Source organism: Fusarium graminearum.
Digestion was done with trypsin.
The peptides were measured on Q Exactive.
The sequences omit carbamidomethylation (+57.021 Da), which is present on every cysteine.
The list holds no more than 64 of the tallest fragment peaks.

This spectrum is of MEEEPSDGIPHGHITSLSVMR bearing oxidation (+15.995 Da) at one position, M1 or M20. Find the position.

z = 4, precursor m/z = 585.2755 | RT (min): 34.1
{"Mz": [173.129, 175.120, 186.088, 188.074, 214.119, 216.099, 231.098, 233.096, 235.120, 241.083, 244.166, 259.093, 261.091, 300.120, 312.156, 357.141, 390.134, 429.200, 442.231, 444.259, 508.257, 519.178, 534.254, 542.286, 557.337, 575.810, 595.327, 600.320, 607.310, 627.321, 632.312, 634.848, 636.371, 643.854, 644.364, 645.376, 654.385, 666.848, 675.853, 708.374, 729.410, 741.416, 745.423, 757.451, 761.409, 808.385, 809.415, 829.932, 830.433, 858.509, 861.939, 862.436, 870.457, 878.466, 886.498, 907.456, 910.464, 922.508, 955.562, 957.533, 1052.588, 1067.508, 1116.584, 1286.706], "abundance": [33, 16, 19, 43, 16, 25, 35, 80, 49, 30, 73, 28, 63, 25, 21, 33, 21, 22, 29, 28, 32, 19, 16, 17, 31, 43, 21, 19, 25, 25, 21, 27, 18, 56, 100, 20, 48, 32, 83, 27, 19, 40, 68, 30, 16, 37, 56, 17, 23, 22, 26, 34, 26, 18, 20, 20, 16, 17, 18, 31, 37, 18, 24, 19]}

The location is M20: MEEEPSDGIPHGHITSLSVM(ox)R. Ion evidence (b2 at 261.091, y12^2 at 675.853 and y7 at 809.415) fits M20, not M1.

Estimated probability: 99%
Fragment matches:
175.12: y1
233.10: a2
261.09: b2
300.12: int(PSD)
357.14: int(PSDG)
390.13: b3
429.20: int(PHGH)
444.26: y4-64
508.26: y4
519.18: b4
542.29: int(PHGHI)
595.33: y11-64^2
607.31: y17^3
627.32: y11^2
643.85: y12-64^2
666.85: y12-18^2
675.85: y12^2
708.37: y6
745.42: y7-64
809.42: y7
829.93: y16-64^2
830.43: y16-64^2 13C
858.51: y8-64
861.94: y16^2
862.44: y16^2 13C
878.47: y17-64^2
910.46: y17^2
922.51: y8
1052.59: y10-64
1116.58: y10
1286.71: y12-64